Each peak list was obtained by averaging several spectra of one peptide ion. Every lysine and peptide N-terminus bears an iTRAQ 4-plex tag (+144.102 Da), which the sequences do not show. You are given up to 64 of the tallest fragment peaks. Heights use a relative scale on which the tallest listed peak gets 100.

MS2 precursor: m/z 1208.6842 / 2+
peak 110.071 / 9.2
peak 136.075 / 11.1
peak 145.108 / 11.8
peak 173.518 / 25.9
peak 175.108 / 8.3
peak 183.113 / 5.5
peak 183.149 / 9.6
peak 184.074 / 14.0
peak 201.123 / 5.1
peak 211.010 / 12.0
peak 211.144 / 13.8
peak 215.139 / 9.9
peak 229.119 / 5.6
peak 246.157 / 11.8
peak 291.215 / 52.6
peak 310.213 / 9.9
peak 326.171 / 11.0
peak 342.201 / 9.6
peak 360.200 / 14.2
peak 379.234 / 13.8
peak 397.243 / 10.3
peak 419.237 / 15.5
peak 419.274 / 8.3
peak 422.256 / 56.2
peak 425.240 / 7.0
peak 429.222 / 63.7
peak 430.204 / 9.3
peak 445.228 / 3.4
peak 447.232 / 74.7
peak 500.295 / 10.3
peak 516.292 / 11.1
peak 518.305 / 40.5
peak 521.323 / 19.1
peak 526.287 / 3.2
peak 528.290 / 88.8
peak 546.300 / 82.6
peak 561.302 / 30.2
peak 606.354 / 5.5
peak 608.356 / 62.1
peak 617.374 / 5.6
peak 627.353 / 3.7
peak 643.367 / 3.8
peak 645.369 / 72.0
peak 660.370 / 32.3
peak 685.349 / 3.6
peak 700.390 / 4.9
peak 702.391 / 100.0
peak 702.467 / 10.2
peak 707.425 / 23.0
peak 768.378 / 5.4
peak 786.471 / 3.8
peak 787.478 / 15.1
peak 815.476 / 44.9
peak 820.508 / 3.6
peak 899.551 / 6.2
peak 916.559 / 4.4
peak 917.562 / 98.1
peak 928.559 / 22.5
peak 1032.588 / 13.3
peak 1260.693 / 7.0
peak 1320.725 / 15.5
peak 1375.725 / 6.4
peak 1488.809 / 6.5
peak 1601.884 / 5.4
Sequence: TNSVVGILLDEVDPLVSVMK
ID confidence: 0.99
Mods: only the fixed ones; Intensity explained: 81%; Backbone bonds with an ion: 18 of 19
Interpreted peaks: intact tag at 145.108 | int(PL-CO) at 183.149 | int(LD-CO) at 201.123 | int(PL) at 211.144 | int(LD) at 229.119 | b1 at 246.157 | y1 at 291.215 | int(PLV) at 310.213 | int(DPL) at 326.171 | int(LLD) at 342.201 | b2 at 360.200 | int(PLVS) at 397.243 | a3 at 419.237 | y2 at 422.256 | int(VDPL) at 425.240 | b3-H2O at 429.222 | b3-NH3 at 430.204 | b3 at 447.232 | a4 at 518.305 | y3 at 521.323 | b4-H2O at 528.290 | b4 at 546.300 | y4 at 608.356 | a5 at 617.374 | b5-H2O at 627.353 | b5 at 645.369 | b6 at 702.391 | y5 at 707.425 | a7 at 787.478 | b7 at 815.476 | y6 at 820.508 | y7-H2O at 899.551 | y7 at 917.562 | b8 at 928.559 | y8 at 1032.588 | y10 at 1260.693 | y11 at 1375.725 | y12 at 1488.809 | y13 at 1601.884

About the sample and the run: Derived from Plasmodium falciparum. Fragmented by HCD.